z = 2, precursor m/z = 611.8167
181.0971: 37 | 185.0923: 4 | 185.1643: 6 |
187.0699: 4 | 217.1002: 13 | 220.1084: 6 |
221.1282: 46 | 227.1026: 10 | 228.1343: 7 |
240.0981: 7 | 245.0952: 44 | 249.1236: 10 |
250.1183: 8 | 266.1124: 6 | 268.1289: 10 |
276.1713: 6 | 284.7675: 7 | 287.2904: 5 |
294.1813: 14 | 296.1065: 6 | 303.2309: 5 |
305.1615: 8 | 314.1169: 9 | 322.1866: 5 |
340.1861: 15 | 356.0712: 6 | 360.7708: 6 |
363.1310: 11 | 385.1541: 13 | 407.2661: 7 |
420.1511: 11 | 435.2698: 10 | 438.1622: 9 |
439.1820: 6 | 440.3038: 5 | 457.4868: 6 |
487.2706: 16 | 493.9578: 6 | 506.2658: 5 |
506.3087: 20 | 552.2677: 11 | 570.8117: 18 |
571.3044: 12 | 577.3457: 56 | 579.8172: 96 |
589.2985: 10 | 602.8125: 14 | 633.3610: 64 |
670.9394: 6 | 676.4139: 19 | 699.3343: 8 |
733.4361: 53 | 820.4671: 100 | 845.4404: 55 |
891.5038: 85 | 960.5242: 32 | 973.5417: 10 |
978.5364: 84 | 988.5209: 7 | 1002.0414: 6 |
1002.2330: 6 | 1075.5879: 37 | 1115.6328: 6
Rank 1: M(+15.99)PSASGVAAIFR [high]
Molecular formula: C53H87N15O16S | Precursor error: +1.0 ppm | Explained intensity: 62% | Backbone bonds with an ion: 10 of 11 | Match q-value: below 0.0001 | Protein: Uncharacterized protein (CT2147, Q8KAK9) | Position in protein: 368-379 | Protein's organism: Chlorobaculum tepidum
Fragment assignments:
ion	m/z
y8+	820.47
p-CH4SO++	579.82
y9+	891.50
y10+	978.54
y5+	577.35
y7+	733.44
b2+	245.10
b2-CH4SO+	181.10
y11+	1075.59
y10-H2O+	960.52
y4+	506.31
y6+	676.41
p-H2O++	602.81
b4-H2O+	385.15
a2+	217.10
y3+	435.27
b3-CH4SO+	268.13
b3-H2O+	314.12
y2-NH3+	305.16
int(GVA)	228.13
y2+	322.19
int(PS)	185.09

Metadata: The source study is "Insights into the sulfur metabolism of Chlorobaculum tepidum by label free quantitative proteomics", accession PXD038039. The sample was sourced from Chlorobaculum tepidum TLS. The sample: material: whole cell lysate; time: 40 hours post incubation. Proteins were digested with trypsin. MS2 fragmentation method: HCD.